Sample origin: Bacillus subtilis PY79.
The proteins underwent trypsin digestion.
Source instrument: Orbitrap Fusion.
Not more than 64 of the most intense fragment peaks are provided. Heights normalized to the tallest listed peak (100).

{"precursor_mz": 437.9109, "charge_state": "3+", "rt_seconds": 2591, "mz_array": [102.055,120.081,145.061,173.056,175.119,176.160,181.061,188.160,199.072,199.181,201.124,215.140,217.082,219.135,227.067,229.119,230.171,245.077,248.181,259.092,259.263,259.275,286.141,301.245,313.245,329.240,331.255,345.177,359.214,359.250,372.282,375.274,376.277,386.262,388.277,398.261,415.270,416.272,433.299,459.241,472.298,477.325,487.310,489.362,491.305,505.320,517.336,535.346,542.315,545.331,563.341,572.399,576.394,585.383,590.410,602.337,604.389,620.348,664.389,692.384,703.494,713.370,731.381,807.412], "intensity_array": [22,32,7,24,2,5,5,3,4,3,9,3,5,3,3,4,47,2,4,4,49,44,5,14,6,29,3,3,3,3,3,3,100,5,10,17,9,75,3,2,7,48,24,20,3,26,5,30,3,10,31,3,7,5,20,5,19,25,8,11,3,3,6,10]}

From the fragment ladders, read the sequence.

At charge 3+, a precursor m/z of 437.9109 gives a neutral mass of 1310.711 Da.

y ladder (C-terminus first), start = water + proton (19.018):
y1 376.277: +357.259 = K(+229.16)
y2 505.320: +129.043 = E
y3 620.348: +115.028 = D
Whole peptide (MH+) minus the last y ion: 691.37 = a gap that this step does not resolve

From the N-terminus, the b series, with one proton (1.007) as its origin:
b1 329.240: +328.233 = V with the terminal +229.16
b2 416.272: +87.032 = S
b3 563.341: +147.069 = F
b4 692.384: +129.043 = E
b5 807.412: +115.028 = D
The last b ion falls 486.30 short of MH+ minus water, which corresponds to maybe E + K(+229.16); order not shown

The match is (+229.16)-VSFEDEK(+229.16) (calculated mass 1310.712 Da).

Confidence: confident, 99%
Ions assigned: [(102.055, "E immonium"), (120.081, "F immonium"), (217.082, "int ED-CO"), (227.067, "int ED-H2O"), (230.171, "intact tag"), (245.077, "int ED"), (301.245, "a1"), (329.240, "b1"), (359.250, "y1-NH3"), (376.277, "y1"), (388.277, "a2"), (398.261, "b2-H2O"), (416.272, "b2"), (487.310, "y2-H2O"), (505.320, "y2"), (535.346, "a3"), (545.331, "b3-H2O"), (563.341, "b3"), (602.337, "y3-H2O"), (620.348, "y3"), (664.389, "a4"), (692.384, "b4"), (731.381, "y4-H2O"), (807.412, "b5")]